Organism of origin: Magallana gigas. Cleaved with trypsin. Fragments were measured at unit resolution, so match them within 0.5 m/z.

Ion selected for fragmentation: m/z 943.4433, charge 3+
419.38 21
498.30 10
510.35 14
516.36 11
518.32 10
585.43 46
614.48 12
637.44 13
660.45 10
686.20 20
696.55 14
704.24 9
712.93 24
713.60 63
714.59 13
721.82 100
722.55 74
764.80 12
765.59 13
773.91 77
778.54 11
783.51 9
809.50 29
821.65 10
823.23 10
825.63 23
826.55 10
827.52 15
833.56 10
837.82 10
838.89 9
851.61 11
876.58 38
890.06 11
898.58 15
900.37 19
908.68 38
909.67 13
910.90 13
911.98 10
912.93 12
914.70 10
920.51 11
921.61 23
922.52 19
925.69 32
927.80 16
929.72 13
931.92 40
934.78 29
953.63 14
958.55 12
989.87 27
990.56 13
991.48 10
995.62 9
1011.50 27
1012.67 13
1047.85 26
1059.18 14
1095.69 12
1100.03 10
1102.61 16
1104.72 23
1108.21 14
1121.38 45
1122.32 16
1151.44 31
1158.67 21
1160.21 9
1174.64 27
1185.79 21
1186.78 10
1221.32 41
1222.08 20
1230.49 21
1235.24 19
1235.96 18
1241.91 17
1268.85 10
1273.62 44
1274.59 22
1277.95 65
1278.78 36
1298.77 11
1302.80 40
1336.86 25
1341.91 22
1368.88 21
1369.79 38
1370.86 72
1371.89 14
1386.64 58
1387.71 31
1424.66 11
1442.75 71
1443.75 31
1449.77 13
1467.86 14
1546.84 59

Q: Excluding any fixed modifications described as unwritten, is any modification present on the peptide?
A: No reportable modification.

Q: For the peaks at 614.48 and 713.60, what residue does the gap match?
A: gap=99.12; residue=valine (V); residue mass=99.07

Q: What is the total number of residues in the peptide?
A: A total of 25 residues.

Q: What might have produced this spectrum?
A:
1. NPSAMLVNMAEDLPDNYQTTLYEAK (prob. 0.99)

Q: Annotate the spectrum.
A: y4 = 510.35, y7 = 825.63, y8 = 953.63, y12 = 1442.75, y12²⁺ = 721.82, y13²⁺ = 778.54, y15²⁺ = 900.37, y19²⁺ = 1108.21, b6 = 614.48, b7 = 713.60, b8 = 827.52, b9 = 958.55, b11 = 1158.67, b12 = 1273.62, b12²⁺ = 637.44, b13 = 1386.64, b21²⁺ = 1160.21, b22²⁺ = 1241.91, b24²⁺ = 1341.91, b8-H2O = 809.50, b10-H2O = 1011.50, y10 or y21²⁺ = 1230.49, b7 M+1 = 714.59, y7 M+1 = 826.55, b10-H2O M+1 = 1012.67, b12 M+1 = 1274.59, b13 M+1 = 1387.71, y12 M+1 = 1443.75

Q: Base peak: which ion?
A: m/z 721.82 is y12²⁺: the last 12 residues (PDNYQTTLYEAK), charge 2+.

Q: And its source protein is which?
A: Ras GTPase-activating-like protein IQGAP1 (A0A8W8HRH0), residues 238 to 262 (not unique: other genes encoding it, 2).